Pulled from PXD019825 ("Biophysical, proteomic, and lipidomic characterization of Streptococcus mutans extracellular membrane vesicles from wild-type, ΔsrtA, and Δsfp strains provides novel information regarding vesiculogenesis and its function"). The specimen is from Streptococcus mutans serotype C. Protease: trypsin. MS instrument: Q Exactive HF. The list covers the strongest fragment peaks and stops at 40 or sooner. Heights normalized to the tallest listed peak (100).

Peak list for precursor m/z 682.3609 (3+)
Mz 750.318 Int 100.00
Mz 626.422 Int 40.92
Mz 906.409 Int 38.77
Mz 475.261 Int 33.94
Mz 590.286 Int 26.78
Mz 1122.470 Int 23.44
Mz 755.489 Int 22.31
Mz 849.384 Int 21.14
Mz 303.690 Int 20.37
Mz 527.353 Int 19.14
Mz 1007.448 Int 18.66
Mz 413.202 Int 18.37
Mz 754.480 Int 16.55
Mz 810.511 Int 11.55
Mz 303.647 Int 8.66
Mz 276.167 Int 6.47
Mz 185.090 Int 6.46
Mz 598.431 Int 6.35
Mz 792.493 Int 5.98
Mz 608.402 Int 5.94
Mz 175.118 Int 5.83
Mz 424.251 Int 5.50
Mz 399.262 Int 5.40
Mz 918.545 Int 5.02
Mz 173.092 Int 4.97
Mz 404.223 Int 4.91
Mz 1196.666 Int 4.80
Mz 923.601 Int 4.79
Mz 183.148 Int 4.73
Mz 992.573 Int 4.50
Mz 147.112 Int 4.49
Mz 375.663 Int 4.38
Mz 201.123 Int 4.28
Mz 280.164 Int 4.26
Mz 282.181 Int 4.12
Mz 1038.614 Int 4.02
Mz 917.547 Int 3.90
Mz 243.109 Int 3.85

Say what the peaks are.
y1 175.118, PS internal 185.090, IS internal 201.123, y2 276.167, y6++ 375.663, VISV internal 399.262, y3 404.223, PSID internal 413.202, y4 475.261, b5 527.353, y5 590.286, a6 598.431, b6-H2O 608.402, b6 626.422, y6 750.318, b8-H2O 792.493, b8 810.511, y7 849.384, y8 906.409, b9 923.601, y9 1007.448, b10 1038.614, y10 1122.470

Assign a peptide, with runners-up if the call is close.
KVISVVPSIDTGVC(+57.02)DAQTR
Est. probability: 99%